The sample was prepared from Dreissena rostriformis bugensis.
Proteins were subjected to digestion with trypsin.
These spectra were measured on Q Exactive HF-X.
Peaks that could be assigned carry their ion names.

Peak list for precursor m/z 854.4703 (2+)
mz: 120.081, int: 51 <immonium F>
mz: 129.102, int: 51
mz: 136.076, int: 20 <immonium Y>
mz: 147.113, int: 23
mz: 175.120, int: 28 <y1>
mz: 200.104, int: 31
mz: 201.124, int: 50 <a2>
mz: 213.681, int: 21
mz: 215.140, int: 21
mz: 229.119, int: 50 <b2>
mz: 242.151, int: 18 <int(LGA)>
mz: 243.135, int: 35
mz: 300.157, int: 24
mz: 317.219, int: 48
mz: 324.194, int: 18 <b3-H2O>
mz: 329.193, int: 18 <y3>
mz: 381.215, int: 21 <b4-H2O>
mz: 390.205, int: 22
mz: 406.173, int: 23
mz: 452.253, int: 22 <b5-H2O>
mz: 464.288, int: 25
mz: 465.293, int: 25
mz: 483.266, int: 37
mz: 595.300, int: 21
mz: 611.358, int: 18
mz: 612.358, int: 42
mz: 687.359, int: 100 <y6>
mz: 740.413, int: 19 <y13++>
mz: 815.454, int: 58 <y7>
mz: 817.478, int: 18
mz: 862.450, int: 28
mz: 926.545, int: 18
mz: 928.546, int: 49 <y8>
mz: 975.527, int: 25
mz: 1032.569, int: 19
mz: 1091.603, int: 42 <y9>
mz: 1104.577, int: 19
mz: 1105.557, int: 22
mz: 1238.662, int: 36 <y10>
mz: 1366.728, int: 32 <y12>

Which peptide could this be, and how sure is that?
EVLGAFYIKPNFPGR
Posterior probability: 0.90

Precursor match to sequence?
From the calculated m/z, 854.4645, an error of +6.8 ppm follows.

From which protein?
N-acetyltransferase domain-containing protein (DPMN_120179, A0A9D4GMT8, Dreissena polymorpha), residues 87 to 101 (shared; other genes: 1).